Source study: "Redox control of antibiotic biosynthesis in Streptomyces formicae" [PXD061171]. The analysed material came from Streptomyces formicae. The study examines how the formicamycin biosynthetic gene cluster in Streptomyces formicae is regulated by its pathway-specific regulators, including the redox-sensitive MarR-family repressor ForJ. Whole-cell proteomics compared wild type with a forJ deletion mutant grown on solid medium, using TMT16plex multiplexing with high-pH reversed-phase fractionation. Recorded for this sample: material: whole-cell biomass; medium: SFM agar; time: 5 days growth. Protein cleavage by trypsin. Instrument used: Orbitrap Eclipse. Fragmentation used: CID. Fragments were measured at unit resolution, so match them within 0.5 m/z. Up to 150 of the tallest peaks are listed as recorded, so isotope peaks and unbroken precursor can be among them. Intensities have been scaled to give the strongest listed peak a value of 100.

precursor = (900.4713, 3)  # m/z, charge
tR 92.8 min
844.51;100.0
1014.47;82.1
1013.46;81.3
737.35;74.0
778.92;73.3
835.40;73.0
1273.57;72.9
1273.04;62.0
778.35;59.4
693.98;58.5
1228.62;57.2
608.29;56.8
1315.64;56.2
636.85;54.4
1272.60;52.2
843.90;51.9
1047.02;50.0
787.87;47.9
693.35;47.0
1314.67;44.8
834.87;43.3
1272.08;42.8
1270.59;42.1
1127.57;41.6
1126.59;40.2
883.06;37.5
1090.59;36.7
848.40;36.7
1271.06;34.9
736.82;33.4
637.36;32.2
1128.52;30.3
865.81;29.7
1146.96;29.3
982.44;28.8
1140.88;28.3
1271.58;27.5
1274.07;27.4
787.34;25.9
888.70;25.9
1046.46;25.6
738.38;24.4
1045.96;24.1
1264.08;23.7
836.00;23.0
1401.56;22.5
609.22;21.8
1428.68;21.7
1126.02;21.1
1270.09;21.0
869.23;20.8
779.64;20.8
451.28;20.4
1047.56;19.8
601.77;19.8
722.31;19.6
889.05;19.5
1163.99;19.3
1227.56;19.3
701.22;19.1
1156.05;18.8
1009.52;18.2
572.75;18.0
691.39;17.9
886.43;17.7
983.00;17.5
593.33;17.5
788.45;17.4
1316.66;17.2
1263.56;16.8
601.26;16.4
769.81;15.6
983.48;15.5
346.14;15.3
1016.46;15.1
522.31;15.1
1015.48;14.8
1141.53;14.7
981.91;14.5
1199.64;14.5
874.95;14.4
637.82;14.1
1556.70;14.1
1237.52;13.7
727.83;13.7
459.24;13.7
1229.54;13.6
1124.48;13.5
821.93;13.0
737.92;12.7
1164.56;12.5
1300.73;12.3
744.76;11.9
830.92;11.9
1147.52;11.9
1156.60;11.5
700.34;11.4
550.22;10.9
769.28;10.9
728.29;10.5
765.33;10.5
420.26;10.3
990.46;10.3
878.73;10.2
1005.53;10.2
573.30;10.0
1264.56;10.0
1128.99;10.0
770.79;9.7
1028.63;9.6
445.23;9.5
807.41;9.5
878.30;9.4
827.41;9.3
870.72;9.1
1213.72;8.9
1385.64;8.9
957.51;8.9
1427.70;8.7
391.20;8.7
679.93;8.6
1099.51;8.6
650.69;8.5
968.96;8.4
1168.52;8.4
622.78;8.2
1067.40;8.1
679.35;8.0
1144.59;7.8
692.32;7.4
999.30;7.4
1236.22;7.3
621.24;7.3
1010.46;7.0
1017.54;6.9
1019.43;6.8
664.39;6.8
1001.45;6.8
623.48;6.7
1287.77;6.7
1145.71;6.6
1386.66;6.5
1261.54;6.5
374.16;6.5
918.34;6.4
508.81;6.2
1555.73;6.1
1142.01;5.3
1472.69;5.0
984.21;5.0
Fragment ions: 1013.46 y8, 737.35 y6, 778.35 y14²⁺, 608.29 y5, 636.85 b9²⁺, 1272.60 b9, 843.90 b13²⁺, 1047.02 b16²⁺, 787.87 b12²⁺, 693.35 b10²⁺, 1314.67 y11, 1126.59 y9, 736.82 b11²⁺, 609.22 y5+i, 1227.56 y10, 572.75 b7²⁺, 691.39 b3, 601.26 b8²⁺, 346.14 b3²⁺, 1016.46 b6, 459.24 b5²⁺, 420.26 b1, 445.23 y4, 1385.64 b10, 1427.70 y12, 1144.59 b7, 692.32 b3+i, 1017.54 b6+i, 1145.71 b7+i, 1386.66 b10+i, 374.16 y3, 508.81 b6²⁺, 1472.69 b11
Assignment: (+304.21)-DRDPEVQGALSTLLYEYAAQR, 99%
Elemental formula: C112[13C]7H188N30[15N]2O39
Calculated mass: 2698.3887 Da
Cleavages seen: 15 of 20
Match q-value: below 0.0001
From protein: Transcriptional regulator, ArsR family (KY5_3076, A0A291Q9I3)
Residues whose order the peaks leave open: R2-D3, P4-E5, L14-Y15, A19-R21